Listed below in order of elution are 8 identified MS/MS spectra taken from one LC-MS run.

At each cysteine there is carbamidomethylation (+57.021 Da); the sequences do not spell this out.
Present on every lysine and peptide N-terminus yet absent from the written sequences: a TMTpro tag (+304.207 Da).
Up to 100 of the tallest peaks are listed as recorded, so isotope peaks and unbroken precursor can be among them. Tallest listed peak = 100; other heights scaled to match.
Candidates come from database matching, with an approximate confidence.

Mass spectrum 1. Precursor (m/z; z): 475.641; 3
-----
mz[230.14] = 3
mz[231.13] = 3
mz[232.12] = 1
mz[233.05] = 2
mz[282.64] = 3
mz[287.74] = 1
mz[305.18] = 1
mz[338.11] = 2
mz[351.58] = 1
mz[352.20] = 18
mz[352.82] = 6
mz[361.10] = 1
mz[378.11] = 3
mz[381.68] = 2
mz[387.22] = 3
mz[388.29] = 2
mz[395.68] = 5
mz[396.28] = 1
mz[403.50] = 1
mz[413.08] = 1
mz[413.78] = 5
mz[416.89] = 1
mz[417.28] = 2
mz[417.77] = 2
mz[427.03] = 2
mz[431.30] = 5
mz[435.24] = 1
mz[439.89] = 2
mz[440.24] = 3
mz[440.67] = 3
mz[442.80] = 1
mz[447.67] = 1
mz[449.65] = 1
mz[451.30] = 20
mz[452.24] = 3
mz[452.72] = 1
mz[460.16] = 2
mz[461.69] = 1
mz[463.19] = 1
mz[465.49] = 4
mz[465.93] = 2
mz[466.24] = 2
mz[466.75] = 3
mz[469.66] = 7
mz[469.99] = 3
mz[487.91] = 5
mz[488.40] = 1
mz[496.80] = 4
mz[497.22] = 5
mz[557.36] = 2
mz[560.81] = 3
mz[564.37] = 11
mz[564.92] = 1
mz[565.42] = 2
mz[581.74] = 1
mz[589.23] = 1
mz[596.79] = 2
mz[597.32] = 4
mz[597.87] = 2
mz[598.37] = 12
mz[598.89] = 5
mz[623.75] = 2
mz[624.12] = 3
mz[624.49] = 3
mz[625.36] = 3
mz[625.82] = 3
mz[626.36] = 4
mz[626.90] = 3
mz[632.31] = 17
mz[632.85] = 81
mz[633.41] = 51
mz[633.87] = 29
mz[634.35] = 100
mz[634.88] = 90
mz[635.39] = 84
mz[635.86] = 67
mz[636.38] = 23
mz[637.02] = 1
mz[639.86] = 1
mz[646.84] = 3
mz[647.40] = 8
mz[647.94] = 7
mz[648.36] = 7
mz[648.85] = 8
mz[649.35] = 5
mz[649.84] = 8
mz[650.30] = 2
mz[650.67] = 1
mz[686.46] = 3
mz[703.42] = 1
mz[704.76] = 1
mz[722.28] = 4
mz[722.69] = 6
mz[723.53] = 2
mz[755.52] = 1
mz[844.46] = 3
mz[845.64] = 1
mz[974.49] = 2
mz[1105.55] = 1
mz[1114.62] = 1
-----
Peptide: RIESALK (secure)
Matched intensity: 19%
From protein: Ribonuclease E (KY5_2715c, A0A291Q8D8)
Peak assignments: 451.30 y1 | 564.37 y2 | 282.64 y2^2 | 635.39 y3 | 352.20 b3^2 | 395.68 b4^2 | 431.30 b5^2 | 974.49 b6 | 487.91 b6^2 | 844.46 b5-17 | 452.24 y1 iso1 | 845.64 b5-17 iso1

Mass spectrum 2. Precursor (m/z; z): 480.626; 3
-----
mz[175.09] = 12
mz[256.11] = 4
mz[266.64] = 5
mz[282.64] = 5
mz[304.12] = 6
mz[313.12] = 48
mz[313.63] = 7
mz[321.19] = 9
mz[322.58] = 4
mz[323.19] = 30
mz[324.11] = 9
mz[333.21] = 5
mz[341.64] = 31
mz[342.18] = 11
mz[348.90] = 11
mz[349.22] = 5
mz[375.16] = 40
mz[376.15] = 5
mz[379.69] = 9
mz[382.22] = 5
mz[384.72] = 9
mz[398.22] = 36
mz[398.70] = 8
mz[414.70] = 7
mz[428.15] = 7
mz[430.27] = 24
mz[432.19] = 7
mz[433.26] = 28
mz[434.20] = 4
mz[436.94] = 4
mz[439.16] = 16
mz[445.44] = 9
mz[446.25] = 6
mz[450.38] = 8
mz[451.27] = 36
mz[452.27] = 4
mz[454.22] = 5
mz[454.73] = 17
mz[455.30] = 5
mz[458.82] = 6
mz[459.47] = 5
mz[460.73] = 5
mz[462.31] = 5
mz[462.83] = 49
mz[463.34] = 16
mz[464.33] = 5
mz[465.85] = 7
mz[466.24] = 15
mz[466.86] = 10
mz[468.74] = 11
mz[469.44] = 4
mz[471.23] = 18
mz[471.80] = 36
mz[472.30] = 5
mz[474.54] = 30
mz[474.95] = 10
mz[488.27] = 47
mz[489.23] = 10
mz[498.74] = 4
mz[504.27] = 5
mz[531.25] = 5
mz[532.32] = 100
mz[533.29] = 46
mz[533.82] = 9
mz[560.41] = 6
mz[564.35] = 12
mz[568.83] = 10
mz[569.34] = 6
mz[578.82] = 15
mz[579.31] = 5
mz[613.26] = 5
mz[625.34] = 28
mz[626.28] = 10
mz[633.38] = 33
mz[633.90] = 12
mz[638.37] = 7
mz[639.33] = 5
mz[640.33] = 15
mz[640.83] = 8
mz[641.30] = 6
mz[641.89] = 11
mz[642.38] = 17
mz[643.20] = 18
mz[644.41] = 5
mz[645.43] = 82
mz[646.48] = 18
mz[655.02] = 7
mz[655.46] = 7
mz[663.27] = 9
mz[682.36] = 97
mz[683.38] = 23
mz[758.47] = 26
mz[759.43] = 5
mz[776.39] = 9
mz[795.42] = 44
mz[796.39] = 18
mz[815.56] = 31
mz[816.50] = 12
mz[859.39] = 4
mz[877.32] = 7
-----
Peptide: QVLLGHLAER (secure)
Matched intensity: 55%
From protein: ATPase (KY5_1286, A0A291Q4A4)
Peak assignments: 175.09 y1 | 304.12 y2 | 375.16 y3 | 488.27 y4 | 625.34 y5 | 313.12 y5^2 | 682.36 y6 | 341.64 y6^2 | 795.42 y7 | 398.22 y7^2 | 454.73 y8^2 | 433.26 b1 | 532.32 b2 | 645.43 b3 | 758.47 b4 | 815.56 b5 | 533.82 b7^2 | 568.83 b8^2 | 633.38 b9^2 | 471.23 y4-17 | 474.54 parent-18^3 | 376.15 y3 iso1 | 434.20 b1 iso1 | 489.23 y4 iso1 | 626.28 y5 iso1 | 646.48 b3 iso1 | 683.38 y6 iso1 | 759.43 b4 iso1 | 796.39 y7 iso1 | 816.50 b5 iso1

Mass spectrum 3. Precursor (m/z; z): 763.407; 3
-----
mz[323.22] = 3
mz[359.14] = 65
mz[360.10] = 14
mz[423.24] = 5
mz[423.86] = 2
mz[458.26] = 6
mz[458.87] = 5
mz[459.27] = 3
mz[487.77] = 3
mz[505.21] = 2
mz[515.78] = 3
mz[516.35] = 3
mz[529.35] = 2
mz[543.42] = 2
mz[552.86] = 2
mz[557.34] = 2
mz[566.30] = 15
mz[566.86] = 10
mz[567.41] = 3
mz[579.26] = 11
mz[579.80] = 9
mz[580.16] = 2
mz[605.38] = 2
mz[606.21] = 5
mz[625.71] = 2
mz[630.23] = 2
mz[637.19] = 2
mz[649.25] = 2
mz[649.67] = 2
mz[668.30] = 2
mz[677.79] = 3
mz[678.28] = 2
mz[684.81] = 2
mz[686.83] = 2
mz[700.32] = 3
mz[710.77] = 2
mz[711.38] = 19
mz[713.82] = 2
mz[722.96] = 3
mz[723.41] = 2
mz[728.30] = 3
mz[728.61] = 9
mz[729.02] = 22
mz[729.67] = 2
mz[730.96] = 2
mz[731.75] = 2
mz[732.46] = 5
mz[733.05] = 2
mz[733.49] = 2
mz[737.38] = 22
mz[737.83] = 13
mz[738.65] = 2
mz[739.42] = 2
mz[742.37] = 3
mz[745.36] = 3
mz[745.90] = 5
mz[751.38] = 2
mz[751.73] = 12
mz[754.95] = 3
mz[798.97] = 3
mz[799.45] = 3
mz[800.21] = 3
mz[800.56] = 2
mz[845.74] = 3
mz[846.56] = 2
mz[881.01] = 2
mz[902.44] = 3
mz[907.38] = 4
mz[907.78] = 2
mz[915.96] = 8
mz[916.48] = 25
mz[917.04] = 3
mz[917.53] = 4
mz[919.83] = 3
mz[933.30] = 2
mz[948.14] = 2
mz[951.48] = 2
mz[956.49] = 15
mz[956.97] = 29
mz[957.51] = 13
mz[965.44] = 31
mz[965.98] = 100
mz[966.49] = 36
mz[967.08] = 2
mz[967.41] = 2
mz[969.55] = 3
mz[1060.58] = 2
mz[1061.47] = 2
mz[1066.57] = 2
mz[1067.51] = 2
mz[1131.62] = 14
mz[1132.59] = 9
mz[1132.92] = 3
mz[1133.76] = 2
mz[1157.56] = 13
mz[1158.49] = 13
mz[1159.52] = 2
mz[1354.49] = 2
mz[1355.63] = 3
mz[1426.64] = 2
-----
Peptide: TVGLGIAGGTPGTEDEAVPSR (secure)
Matched intensity: 43%
From protein: Transcription regulator [contains diacylglycerol kinase catalytic domain] (KY5_5369c, A0A291QFT3)
Peak assignments: 359.14 y3 | 458.26 y4 | 902.44 y8 | 1060.58 y10 | 1157.56 y11 | 579.26 y11^2 | 686.83 y14^2 | 732.46 b5 | 916.48 b7 | 1131.62 b10 | 566.30 b10^2 | 915.96 b17^2 | 965.98 b18^2 | 1426.64 y15-17 | 956.49 b18-18^2 or b8-17 | 360.10 y3 iso1 | 1132.59 b10 iso1

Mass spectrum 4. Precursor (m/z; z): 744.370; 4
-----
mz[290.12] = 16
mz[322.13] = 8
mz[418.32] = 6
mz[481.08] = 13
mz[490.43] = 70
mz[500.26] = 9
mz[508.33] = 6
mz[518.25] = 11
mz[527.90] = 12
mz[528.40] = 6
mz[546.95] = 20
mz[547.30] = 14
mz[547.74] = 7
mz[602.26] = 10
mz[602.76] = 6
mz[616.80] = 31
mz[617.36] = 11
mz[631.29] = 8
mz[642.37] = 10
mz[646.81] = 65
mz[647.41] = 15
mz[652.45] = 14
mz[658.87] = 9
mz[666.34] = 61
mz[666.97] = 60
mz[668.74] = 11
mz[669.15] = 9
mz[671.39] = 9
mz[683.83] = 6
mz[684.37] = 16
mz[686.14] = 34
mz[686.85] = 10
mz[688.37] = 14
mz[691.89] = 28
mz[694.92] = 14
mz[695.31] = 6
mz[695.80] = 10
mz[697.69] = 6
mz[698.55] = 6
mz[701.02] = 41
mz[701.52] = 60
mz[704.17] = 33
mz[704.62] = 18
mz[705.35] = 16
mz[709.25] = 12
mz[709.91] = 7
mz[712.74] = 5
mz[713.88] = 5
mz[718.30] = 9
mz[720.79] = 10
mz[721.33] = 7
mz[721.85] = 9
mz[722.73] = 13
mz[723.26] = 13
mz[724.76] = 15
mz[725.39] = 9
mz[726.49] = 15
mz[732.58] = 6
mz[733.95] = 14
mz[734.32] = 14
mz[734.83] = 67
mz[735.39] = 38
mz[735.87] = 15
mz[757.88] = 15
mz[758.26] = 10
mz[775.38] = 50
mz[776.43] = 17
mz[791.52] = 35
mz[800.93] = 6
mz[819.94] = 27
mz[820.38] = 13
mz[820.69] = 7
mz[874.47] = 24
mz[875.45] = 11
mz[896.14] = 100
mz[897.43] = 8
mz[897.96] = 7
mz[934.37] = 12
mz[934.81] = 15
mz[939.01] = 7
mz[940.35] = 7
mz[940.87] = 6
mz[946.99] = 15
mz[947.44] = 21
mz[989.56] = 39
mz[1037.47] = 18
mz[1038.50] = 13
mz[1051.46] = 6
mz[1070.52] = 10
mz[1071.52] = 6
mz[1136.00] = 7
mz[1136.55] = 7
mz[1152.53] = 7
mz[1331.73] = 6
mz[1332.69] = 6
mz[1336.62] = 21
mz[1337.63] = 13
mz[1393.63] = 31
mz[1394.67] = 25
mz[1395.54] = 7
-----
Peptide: DRELGENNVHIGPSDYVAWLDDR (secure)
Matched intensity: 44%
From protein: Inositol-1-phosphate synthase (KY5_4044, A0A291QBR0)
Peak assignments: 290.12 y2 | 518.25 y4 | 704.17 y5 | 775.38 y6 | 874.47 y7 | 1037.47 y8 | 1152.53 y9 | 1336.62 y11 | 668.74 y11^2 | 1393.63 y12 | 616.80 b8^2 | 1331.73 b9 | 666.34 b9^2 | 734.83 b10^2 | 791.52 b11^2 | 547.30 b12^3 | 646.81 b15^3 | 1136.55 b18^2 | 896.14 b21^3 | 500.26 y4-18 | 688.37 b3-17 or y12-18^2 | 701.02 b16^3 or y18^3 | 819.94 b12^2 or b19^3 | 776.43 y6 iso1 | 1038.50 y8 iso1 | 1332.69 b9 iso1 | 1337.63 y11 iso1 | 1394.67 y12 iso1

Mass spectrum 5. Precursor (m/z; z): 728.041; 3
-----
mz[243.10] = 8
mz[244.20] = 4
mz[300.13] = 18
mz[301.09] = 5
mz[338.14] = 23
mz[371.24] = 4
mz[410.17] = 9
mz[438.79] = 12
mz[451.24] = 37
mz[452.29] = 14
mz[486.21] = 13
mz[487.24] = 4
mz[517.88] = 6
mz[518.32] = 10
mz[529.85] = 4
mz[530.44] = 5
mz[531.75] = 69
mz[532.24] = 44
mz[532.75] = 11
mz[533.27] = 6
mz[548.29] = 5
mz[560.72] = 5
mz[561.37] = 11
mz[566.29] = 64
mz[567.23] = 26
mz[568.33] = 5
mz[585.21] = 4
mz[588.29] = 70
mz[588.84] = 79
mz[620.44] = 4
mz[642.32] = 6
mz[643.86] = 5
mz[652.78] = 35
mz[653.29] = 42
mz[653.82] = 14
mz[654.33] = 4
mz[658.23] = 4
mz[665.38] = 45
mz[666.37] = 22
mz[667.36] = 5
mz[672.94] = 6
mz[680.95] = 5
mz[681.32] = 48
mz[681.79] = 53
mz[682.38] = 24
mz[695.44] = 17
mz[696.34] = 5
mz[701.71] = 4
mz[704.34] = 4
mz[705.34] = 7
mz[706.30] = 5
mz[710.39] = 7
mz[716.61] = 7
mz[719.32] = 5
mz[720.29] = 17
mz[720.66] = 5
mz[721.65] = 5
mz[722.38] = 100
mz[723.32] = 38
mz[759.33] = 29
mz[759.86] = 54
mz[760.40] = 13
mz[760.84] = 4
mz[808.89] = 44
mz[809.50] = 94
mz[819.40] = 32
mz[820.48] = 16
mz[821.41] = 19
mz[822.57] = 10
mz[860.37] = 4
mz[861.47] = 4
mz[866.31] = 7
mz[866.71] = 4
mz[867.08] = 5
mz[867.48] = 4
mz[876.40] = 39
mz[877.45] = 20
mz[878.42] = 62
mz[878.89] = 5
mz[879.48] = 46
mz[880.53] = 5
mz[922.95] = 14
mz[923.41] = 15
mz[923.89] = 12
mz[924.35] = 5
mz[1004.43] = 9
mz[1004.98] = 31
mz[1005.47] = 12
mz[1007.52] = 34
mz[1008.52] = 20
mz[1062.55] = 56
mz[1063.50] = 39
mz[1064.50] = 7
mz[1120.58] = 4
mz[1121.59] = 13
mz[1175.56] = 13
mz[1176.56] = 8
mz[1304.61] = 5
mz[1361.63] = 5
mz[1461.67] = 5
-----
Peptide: DDGQVGWLEGVGVDLYR (secure)
Matched intensity: 58%
From protein: PF00070 family, FAD-dependent NAD(P)-disulfide oxidoreductase (KY5_7475, A0A291QM00)
Peak assignments: 338.14 y2 | 451.24 y3 | 566.29 y4 | 665.38 y5 | 722.38 y6 | 821.41 y7 | 878.42 y8 | 1007.52 y9 | 1120.58 y10 | 560.72 y10^2 | 720.29 b4 | 819.40 b5 | 410.17 b5^2 | 876.40 b6 | 438.79 b6^2 | 1062.55 b7 | 1175.56 b8 | 588.29 b8^2 | 1304.61 b9 | 653.29 b9^2 | 1361.63 b10 | 681.79 b10^2 | 759.86 b12^2 | 808.89 b13^2 | 923.41 b15^2 | 1004.98 b16^2 | 548.29 y4-18 | 704.34 y6-18 | 705.34 y6-17 | 643.86 b9-18^2 | 452.29 y3 iso1 | 567.23 y4 iso1 | 666.37 y5 iso1 | 723.32 y6 iso1 | 820.48 b5 iso1 | 822.57 y7 iso1 | 877.45 b6 iso1 | 1008.52 y9 iso1 | 1063.50 b7 iso1 | 1176.56 b8 iso1

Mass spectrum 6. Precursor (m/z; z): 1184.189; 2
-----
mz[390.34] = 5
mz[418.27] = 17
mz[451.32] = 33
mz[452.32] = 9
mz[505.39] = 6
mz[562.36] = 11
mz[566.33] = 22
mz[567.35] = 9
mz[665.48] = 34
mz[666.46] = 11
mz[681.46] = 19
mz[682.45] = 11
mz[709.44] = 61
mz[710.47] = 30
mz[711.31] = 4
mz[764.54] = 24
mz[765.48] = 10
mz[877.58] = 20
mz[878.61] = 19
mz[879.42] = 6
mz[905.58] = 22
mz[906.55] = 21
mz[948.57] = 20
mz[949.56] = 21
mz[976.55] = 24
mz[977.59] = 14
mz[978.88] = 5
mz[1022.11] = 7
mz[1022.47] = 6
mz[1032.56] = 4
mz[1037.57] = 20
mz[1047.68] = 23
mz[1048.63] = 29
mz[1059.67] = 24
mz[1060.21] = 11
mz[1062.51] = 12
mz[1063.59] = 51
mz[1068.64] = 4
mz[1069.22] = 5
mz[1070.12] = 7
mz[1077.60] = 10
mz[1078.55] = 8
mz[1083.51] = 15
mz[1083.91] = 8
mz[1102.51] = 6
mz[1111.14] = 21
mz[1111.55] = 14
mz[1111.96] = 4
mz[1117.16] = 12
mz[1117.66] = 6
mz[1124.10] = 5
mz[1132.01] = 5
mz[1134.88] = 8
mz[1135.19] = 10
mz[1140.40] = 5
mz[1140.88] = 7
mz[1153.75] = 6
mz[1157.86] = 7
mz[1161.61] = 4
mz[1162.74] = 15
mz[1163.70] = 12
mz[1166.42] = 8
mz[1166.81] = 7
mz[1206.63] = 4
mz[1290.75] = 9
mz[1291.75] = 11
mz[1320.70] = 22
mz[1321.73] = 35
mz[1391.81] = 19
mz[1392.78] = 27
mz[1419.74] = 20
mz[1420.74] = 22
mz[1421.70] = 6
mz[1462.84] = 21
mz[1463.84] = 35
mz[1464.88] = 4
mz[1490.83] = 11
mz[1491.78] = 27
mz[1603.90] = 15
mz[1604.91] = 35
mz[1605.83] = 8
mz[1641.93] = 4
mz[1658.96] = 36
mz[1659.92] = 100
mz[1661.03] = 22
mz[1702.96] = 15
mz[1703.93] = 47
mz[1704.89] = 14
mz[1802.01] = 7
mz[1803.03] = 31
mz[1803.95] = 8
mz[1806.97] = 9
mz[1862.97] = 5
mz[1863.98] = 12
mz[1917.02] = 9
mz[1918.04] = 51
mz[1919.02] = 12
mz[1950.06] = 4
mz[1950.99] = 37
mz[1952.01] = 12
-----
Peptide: ISGFPVATQDVALVVDK (secure)
Matched intensity: 43%
From protein: Phenylalanine--tRNA ligase beta subunit (pheT, A0A291Q3X9)
Peak assignments: 451.32 y1 | 566.33 y2 | 665.48 y3 | 764.54 y4 | 877.58 y5 | 948.57 y6 | 1047.68 y7 | 1162.74 y8 | 1290.75 y9 | 1391.81 y10 | 1462.84 y11 | 1658.96 y13 | 1862.97 y15 | 1950.06 y16 | 418.27 b1 | 505.39 b2 | 562.36 b3 | 709.44 b4 | 905.58 b6 | 976.55 b7 | 1077.60 b8 | 1320.70 b10 | 1419.74 b11 | 1490.83 b12 | 1603.90 b13 | 1702.96 b14 | 1802.01 b15 | 1917.02 b16 | 1641.93 y13-17 | 1059.67 b8-18 | 390.34 a1 | 681.46 a4 | 452.32 y1 iso1 | 567.35 y2 iso1 | 666.46 y3 iso1 | 710.47 b4 iso1 | 765.48 y4 iso1 | 977.59 b7 iso1 | 1078.55 b8 iso1 | 1163.70 y8 iso1 | 1420.74 b11 iso1

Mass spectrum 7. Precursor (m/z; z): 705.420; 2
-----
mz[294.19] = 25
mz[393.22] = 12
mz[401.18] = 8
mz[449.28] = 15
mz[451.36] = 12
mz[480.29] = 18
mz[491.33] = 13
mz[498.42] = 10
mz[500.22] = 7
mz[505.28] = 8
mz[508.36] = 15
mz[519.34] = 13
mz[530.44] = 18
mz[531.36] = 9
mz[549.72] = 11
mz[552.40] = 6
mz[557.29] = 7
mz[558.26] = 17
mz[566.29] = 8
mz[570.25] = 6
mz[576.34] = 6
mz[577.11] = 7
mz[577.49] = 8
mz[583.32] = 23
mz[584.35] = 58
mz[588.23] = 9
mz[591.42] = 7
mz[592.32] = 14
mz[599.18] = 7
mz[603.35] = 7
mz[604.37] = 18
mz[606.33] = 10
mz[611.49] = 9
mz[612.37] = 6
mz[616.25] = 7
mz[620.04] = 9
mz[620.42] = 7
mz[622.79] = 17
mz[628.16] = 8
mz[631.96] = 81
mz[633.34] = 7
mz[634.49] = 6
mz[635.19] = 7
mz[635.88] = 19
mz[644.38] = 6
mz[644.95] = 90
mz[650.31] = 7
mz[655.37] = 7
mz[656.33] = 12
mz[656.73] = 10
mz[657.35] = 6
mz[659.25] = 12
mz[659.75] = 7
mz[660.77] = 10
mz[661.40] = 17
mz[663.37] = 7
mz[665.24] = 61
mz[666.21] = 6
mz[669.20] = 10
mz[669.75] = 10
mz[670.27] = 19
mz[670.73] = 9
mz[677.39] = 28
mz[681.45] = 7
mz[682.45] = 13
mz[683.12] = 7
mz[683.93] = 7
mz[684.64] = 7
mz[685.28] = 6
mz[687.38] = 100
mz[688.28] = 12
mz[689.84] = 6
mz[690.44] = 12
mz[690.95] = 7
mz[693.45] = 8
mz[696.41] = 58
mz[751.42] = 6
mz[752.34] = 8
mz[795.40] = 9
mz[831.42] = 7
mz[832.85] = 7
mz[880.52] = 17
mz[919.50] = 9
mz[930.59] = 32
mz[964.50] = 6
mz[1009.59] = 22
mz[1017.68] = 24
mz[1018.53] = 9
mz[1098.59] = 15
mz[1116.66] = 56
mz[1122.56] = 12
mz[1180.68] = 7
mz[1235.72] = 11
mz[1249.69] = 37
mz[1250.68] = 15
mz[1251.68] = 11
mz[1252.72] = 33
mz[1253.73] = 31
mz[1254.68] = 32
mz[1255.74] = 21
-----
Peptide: SVLFEELLR (probable)
Matched intensity: 13%
From protein: Transcriptional regulator, TetR family (KY5_2082, A0A291Q5M4)
Peak assignments: 401.18 y3 | 530.44 y4 | 659.25 y5 | 919.50 y7 | 491.33 b2 | 604.37 b3 | 751.42 b4 | 880.52 b5 | 1009.59 b6 | 1122.56 b7 | 1235.72 b8 | 576.34 a3 | 696.41 parent-18^2

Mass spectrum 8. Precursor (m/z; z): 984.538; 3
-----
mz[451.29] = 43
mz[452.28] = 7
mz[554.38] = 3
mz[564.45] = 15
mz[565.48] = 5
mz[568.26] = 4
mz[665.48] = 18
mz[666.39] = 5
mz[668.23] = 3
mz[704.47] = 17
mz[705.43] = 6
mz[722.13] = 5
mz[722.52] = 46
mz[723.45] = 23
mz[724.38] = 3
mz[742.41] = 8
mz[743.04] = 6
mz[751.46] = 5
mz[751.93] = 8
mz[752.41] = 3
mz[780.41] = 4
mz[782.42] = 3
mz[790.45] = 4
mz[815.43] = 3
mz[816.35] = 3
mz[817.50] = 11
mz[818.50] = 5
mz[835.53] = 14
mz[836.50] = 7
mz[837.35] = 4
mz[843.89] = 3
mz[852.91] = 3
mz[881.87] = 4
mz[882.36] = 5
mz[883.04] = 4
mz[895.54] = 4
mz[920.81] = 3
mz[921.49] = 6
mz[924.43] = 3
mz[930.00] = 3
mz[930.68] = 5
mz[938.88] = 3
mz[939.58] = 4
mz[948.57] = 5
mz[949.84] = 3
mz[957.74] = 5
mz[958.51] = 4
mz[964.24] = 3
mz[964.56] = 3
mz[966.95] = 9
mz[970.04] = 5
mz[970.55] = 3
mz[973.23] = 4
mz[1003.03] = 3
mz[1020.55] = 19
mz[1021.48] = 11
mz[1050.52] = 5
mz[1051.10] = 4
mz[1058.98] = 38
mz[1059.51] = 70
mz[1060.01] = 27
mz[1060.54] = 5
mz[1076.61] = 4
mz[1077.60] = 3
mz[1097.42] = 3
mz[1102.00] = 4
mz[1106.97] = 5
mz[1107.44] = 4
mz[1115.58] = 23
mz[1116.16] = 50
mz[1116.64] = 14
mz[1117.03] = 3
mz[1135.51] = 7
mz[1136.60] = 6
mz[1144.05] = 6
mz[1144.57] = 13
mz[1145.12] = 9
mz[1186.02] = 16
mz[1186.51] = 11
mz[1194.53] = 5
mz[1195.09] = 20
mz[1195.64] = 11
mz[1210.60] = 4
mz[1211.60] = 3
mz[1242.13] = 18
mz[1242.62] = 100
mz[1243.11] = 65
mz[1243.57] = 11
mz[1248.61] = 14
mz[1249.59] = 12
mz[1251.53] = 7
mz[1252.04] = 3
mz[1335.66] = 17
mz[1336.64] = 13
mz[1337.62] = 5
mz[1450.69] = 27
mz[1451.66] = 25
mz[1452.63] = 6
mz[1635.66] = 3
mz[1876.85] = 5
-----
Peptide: NNEQMVDLSDPSGALQLIGTLK (secure)
Matched intensity: 56%
From protein: Desferrioxamine E biosynthesis protein DesD, Siderophore synthetase superfamily, group C, Siderophore synthetase component, ligase (KY5_2924, A0A291Q8I5)
Peak assignments: 451.29 y1 | 564.45 y2 | 665.48 y3 | 722.52 y4 | 835.53 y5 | 948.57 y6 | 1076.61 y7 | 751.46 y12^2 | 966.95 y16^2 | 790.45 b4 | 921.49 b5 | 1020.55 b6 | 1135.51 b7 | 1248.61 b8 | 1335.66 b9 | 1450.69 b10 | 881.87 b14^2 | 1059.51 b17^2 | 1115.58 b18^2 | 1144.57 b19^2 | 1195.09 b20^2 | 704.47 y4-18 | 817.50 y5-18 | 930.68 y6-18 | 1242.62 b21-18^2 | 452.28 y1 iso1 | 565.48 y2 iso1 | 666.39 y3 iso1 | 723.45 y4 iso1 | 836.50 y5 iso1 | 1021.48 b6 iso1 | 1249.59 b8 iso1 | 1336.64 b9 iso1 | 1451.66 b10 iso1

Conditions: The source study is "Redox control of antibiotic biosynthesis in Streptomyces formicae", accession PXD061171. Species: Streptomyces formicae. Recorded for this sample: material: whole-cell biomass; medium: SFM agar; time: 5 days growth. The protein sample was treated with trypsin for digestion. Measured on Orbitrap Eclipse (CID). Low-resolution MS/MS; allow 0.5 m/z on fragment masses.